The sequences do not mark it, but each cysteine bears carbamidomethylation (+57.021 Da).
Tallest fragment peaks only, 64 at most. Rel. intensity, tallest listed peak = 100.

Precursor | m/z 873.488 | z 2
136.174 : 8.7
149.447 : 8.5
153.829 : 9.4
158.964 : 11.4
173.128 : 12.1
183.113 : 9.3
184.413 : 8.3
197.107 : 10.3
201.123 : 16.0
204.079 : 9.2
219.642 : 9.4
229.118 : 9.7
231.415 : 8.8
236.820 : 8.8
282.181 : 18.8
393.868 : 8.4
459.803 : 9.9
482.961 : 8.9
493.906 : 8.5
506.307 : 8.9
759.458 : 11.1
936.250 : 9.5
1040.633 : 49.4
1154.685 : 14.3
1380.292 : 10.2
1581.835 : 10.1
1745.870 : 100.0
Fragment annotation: {"173.13": "a(2)", "183.11": "b(2)-H2O", "201.12": "b(2)", "282.18": "b(3)-H2O", "759.46": "y(7)", "1040.63": "y(10)", "1154.69": "y(11)", "1581.84": "b(15)-H2O"}
ID: VTVEYNPALISIAEVK (90%)
PTMs: none | Chemical formula: C80H132N18O25 | Intensity explained: 35% | Cleavages seen: 4 of 15 | Source protein: Copper-exporting P-type ATPase (copA, A0A2K5ANR8) | Protein positions: 125-140 | Order taken from the database: V1-T2, V3-Y5, P7-L9, I10-K16

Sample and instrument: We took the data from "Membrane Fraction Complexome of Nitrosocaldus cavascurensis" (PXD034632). Biological source: Candidatus Nitrosocaldus cavascurensis. Conditions of this sample: material: cell membrane fraction; medium: freshwater medium with 1 mM ammonium chloride and 1 mM pyruvate; setting: bioreactor batch culture at 68 °C, pH 7.0; extract: n-dodecyl-beta-D-maltoside solubilized membrane proteins, blue-native PAGE gel bands. For digestion, trypsin was used. The instrument in this experiment was Q Exactive HF. Note that fragments of known charge are reported as if singly charged.